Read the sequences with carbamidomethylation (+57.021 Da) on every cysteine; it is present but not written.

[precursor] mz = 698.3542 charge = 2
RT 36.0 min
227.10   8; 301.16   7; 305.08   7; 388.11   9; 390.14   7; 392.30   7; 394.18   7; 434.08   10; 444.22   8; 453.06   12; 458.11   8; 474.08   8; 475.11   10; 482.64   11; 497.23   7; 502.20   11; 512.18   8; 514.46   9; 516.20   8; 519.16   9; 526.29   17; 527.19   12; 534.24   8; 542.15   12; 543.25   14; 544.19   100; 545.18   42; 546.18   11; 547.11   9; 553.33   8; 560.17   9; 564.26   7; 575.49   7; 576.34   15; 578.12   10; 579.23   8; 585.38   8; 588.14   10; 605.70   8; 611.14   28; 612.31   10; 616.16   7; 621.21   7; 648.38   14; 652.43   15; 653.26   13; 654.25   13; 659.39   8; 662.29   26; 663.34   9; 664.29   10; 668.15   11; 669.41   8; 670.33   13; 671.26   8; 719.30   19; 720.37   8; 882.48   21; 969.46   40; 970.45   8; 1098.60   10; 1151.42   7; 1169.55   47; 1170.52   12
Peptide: LIAESYAETEAAK
Reliability: very strong
Alternative assignments: none in contention
Modified residues: none
Theoretical neutral mass: 1394.6929 Da
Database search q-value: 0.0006
Organism: Trypanosoma cruzi
Residues whose order the peaks leave open: T9-K13
Peak annotations:
227.10   8 [b2]; 301.16   7 [n/a]; 305.08   7 [n/a]; 388.11   9 [n/a]; 390.14   7 [n/a]; 392.30   7 [n/a]; 394.18   7 [n/a]; 434.08   10 [n/a]; 444.22   8 [n/a]; 453.06   12 [n/a]; 458.11   8 [n/a]; 474.08   8 [n/a]; 475.11   10 [n/a]; 482.64   11 [n/a]; 497.23   7 [n/a]; 502.20   11 [n/a]; 512.18   8 [n/a]; 514.46   9 [b5]; 516.20   8 [n/a]; 519.16   9 [y5]; 526.29   17 [n/a]; 527.19   12 [n/a]; 534.24   8 [n/a]; 542.15   12 [n/a]; 543.25   14 [n/a]; 544.19   100 [n/a]; 545.18   42 [n/a]; 546.18   11 [n/a]; 547.11   9 [n/a]; 553.33   8 [n/a]; 560.17   9 [n/a]; 564.26   7 [n/a]; 575.49   7 [n/a]; 576.34   15 [n/a]; 578.12   10 [n/a]; 579.23   8 [n/a]; 585.38   8 [y11(2+)]; 588.14   10 [n/a]; 605.70   8 [n/a]; 611.14   28 [n/a]; 612.31   10 [n/a]; 616.16   7 [n/a]; 621.21   7 [n/a]; 648.38   14 [y6]; 652.43   15 [n/a]; 653.26   13 [n/a]; 654.25   13 [n/a]; 659.39   8 [b6-H2O]; 662.29   26 [n/a]; 663.34   9 [n/a]; 664.29   10 [n/a]; 668.15   11 [n/a]; 669.41   8 [n/a]; 670.33   13 [n/a]; 671.26   8 [n/a]; 719.30   19 [y7]; 720.37   8 [y7 isotope]; 882.48   21 [y8]; 969.46   40 [y9]; 970.45   8 [y9 isotope]; 1098.60   10 [y10]; 1151.42   7 [y11-H2O]; 1169.55   47 [y11]; 1170.52   12 [y11 isotope]

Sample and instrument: Sampled organism(s): Trypanosoma cruzi Dm28c. The study looks for protein interactors of the mRNA export factors TcSub2 and TceIF4AIII in Trypanosoma cruzi, to find new parts of the trypanosome mRNA maturation and export machinery. Each bait purification is paired with a wild-type control purification. Sample conditions: strain: Dm28c; treatment: pull-down bait TceIF4AIII. Digestion enzyme: trypsin. MS used: LTQ Orbitrap XL ETD. MS2 resolution: low (0.5 m/z tolerance).